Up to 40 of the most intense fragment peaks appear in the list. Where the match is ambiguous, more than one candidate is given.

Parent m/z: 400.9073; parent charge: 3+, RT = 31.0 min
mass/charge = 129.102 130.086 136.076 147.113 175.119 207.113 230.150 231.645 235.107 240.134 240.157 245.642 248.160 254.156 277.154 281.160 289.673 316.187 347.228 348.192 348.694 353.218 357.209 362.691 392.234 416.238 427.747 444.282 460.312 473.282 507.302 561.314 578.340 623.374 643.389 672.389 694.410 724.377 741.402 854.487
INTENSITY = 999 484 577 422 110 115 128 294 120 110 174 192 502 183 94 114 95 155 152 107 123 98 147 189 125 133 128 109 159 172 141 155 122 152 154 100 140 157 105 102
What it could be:
#1 KQLHAYLVTK	confident, 99%
Modifications: none
Chemical formula: C56H93N15O14
Precursor error: -2.1 ppm
Protein: Nucleolar protein 56 (AXG93_2415s1090, A0A176VUP9)
Residues: 326-335
Neutral mass: 1199.700 Da
Residues whose order the peaks leave open: K1-L3
Peak identities:
147.11: y1
248.16: y2
347.23: y3
460.31: y4
623.37: y5
694.41: y6
416.24: y7^2
507.30: b4
254.16: b4^2
578.34: b5
289.67: b5^2
741.40: b6
854.49: b7
427.75: b7^2
129.10: y1-H2O
130.09: y1-NH3
230.15: y2-H2O
240.13: b2-NH3
353.22: b3-NH3
245.64: b4-NH3^2
561.31: b5-NH3
281.16: b5-NH3^2
724.38: b6-NH3
362.69: b6-NH3^2
207.11: internal-AY-CO
235.11: internal-AY
277.15: internal-YL
348.19: internal-AYL
136.08: imm Y

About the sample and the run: Biological source: Marchantia polymorpha. Enzymatic digestion was performed using trypsin. Instrument: Orbitrap Exploris 480; fragmentation: HCD.